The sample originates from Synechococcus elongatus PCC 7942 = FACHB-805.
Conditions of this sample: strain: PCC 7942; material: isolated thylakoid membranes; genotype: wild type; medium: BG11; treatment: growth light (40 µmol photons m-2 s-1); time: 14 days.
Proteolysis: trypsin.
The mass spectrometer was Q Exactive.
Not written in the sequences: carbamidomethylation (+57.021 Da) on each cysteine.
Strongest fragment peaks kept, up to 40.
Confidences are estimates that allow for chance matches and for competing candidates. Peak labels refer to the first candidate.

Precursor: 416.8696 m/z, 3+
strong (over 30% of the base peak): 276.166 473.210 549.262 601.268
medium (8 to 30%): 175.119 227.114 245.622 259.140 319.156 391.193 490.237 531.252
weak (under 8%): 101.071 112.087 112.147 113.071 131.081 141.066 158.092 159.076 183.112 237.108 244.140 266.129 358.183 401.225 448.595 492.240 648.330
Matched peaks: y1 at 175.12; y2 at 276.17; y3 at 391.19; y4 at 492.24; y5 at 549.26; y6 at 648.33; b2 at 244.14; b3 at 358.18; b4 at 473.21; b4++ at 237.11; b5 at 601.27; y1-NH3 at 158.09; y2-NH3 at 259.14; y5-H2O at 531.25; y5-H2O++ at 266.13; b2-NH3 at 227.11; GT-CO internal at 131.08; GT-H2O internal at 141.07; GT internal at 159.08; Q immonium at 101.07; R-NH3 immonium at 112.09
ID: SRNDQVGTDTR [confident, 99%]
Elemental formula: C47H81N19O21; Calculated monoisotopic mass: 1247.5854 Da; Error: +1.2 ppm; Backbone bonds with an ion: 9 of 10; Stretches of unproven order: S1-R2